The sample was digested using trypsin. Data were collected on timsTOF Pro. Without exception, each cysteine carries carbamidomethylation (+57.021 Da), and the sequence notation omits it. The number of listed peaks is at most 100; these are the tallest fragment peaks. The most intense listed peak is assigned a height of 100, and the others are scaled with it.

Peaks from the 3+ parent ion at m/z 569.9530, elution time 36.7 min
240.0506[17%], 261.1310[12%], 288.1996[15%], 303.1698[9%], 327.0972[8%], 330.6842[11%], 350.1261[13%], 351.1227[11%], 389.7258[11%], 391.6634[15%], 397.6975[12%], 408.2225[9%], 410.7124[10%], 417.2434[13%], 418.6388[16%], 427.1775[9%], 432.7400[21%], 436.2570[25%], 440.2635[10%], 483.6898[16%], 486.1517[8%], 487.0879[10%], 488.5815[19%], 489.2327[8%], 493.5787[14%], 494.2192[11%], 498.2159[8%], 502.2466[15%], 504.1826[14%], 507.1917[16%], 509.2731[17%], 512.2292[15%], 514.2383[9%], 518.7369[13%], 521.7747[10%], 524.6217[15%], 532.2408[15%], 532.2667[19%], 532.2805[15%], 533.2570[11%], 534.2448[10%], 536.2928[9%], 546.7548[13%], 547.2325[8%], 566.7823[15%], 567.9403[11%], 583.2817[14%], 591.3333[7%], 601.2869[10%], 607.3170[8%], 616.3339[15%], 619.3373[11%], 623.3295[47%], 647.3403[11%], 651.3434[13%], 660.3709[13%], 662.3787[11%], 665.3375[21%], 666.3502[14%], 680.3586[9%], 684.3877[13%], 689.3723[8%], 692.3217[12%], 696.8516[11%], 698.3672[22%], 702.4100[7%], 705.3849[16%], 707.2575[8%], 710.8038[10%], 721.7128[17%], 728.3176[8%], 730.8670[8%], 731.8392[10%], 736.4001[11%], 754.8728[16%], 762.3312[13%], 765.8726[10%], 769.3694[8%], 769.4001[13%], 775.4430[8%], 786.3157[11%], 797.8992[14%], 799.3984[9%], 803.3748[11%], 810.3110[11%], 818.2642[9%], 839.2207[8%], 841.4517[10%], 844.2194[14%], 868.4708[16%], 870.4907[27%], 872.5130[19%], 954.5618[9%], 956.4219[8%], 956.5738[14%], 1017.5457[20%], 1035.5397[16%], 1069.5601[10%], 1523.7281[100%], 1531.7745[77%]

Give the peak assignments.
mz,ion
417.2434,y3
532.2667,y4
660.3709,y5
330.6842,y5++
870.4907,y7
1017.5457,y8
509.2731,y8++
566.7823,y9++
623.3295,y10++
696.8516,y11++
1523.7281,y12
797.8992,y13++
591.3333,y10-CH4SO++
507.1917,internal-MM[Oxidation]LD

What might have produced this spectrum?
IAMM[Oxidation]LDM[Oxidation]PLKDIER
How sure: probable
Close rivals: IAM[Oxidation]MLDM[Oxidation]PLKDIER [unlikely]
Too few site-determining ions to place the modification firmly.

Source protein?
DNA-directed RNA polymerase subunit beta' (rpoC, Q9AAU1), residues 125 to 138.